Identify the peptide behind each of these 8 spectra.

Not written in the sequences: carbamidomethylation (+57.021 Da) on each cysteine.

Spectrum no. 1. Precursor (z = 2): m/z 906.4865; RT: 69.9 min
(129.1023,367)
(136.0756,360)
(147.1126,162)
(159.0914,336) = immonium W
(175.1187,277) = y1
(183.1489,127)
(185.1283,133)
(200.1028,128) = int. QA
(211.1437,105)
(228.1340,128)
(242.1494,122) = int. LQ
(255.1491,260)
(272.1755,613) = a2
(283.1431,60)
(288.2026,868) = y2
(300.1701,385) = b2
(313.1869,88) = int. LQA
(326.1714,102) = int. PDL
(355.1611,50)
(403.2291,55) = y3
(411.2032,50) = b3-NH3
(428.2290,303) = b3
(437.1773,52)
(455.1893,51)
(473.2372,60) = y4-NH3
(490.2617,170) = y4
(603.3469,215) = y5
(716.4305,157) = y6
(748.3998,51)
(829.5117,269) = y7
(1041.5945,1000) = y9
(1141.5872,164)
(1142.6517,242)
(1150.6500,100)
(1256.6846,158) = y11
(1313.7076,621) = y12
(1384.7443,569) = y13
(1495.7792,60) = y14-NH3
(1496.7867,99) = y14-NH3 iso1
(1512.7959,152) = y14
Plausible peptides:
* WLQAGNTPDLIISDIR | 0.99

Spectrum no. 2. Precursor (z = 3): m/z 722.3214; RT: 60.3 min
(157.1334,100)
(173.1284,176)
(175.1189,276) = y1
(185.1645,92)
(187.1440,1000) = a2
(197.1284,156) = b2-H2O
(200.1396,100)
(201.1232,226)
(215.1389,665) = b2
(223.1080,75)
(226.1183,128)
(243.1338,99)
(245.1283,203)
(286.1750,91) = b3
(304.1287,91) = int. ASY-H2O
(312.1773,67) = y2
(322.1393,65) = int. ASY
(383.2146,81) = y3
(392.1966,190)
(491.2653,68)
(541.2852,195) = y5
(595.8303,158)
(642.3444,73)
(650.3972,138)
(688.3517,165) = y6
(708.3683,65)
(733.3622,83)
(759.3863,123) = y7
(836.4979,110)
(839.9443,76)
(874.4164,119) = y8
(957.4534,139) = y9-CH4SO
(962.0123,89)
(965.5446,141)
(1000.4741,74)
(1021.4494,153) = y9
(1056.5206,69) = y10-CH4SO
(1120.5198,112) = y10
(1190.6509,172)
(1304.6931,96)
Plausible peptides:
* TLASYADCYVM[+15.9949]DAFGTAHR | 0.99

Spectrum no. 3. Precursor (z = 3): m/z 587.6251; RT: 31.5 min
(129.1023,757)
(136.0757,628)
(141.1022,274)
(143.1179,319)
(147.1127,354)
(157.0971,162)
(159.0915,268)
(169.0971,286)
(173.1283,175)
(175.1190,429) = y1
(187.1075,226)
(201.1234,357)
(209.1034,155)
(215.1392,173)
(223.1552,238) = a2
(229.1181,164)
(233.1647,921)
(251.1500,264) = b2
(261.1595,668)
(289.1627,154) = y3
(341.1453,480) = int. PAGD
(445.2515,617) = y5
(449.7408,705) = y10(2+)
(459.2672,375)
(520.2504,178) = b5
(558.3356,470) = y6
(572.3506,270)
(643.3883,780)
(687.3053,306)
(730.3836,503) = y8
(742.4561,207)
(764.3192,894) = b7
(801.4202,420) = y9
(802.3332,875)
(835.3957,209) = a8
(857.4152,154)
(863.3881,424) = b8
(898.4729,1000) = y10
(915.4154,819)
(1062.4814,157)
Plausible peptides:
* HIGPDEDVPAGDIGVGGR | 0.99

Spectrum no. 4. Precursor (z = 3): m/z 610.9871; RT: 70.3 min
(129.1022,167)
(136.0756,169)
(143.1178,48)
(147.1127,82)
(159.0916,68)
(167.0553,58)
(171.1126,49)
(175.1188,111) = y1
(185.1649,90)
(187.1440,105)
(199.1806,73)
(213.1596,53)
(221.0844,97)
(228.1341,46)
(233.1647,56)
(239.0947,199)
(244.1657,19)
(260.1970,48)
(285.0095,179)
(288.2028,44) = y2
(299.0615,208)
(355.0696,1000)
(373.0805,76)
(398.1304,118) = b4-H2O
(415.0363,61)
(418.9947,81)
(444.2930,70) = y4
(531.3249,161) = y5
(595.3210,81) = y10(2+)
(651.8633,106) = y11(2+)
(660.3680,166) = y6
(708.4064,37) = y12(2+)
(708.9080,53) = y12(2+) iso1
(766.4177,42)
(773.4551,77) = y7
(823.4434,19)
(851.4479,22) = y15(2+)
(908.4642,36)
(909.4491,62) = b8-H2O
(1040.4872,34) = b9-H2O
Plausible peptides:
* EGNDLIREMIESGVIR | 0.99

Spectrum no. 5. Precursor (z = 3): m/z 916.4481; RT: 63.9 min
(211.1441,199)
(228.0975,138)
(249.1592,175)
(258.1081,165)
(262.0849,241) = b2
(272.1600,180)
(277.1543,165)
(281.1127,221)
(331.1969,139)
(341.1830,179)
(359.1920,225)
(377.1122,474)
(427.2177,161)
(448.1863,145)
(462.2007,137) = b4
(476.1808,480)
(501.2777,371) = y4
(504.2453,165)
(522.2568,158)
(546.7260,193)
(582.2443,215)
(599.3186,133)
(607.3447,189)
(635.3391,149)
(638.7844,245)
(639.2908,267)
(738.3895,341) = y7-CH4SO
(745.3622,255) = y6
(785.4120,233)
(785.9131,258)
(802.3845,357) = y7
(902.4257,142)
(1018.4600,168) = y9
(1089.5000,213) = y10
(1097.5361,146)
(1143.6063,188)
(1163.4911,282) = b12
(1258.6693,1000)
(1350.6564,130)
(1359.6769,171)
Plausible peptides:
* NM[+15.9949]VTGAAQMDGAILVVAATDGPM[+15.9949]PQTR | 0.90

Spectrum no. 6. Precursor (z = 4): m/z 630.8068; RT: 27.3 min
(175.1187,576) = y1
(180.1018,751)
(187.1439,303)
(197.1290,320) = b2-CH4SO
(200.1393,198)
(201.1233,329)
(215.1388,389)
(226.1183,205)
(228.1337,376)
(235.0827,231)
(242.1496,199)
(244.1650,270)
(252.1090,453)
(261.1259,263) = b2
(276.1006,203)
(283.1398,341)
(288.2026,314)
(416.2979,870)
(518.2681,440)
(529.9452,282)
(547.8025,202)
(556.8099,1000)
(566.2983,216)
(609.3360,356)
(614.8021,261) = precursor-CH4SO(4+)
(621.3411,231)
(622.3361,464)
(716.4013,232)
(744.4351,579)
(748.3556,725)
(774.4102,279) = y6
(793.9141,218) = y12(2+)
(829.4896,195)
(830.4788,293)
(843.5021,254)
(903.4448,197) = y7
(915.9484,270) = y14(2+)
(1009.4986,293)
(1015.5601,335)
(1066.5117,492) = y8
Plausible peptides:
* IM[+15.9949]QDSVEDYKTKYEDEINKR | 0.90

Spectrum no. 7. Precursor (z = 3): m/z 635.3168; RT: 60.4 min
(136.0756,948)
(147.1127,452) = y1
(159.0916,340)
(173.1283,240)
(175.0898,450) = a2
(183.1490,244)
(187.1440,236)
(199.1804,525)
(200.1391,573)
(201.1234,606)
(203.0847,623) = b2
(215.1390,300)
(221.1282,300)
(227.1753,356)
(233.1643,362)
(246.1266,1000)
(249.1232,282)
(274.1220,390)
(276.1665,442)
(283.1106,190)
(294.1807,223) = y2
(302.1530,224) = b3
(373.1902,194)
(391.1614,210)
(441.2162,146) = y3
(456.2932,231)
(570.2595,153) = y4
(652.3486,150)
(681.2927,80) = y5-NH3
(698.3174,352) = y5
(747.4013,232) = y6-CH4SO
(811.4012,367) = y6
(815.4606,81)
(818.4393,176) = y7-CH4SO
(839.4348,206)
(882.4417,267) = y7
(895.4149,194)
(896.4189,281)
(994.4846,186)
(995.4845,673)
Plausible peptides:
* MAVTFIGNSTAIQEM[+15.9949]FK | 0.99

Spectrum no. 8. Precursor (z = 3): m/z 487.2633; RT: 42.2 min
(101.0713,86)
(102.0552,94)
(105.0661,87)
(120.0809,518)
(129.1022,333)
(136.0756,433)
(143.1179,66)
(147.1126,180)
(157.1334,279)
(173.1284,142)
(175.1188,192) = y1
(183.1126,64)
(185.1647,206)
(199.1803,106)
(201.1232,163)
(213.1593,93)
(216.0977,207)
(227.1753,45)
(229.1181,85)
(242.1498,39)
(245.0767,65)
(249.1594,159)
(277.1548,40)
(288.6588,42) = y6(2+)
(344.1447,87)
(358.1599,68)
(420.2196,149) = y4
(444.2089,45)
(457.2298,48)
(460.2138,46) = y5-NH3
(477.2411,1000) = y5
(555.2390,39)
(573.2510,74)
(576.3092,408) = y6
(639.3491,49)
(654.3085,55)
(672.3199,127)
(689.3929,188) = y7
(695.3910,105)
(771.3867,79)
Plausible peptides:
* RSVDDVVLVGGSTR | 0.90

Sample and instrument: The protease here was trypsin. What were the spectra measured on? Q Exactive HF.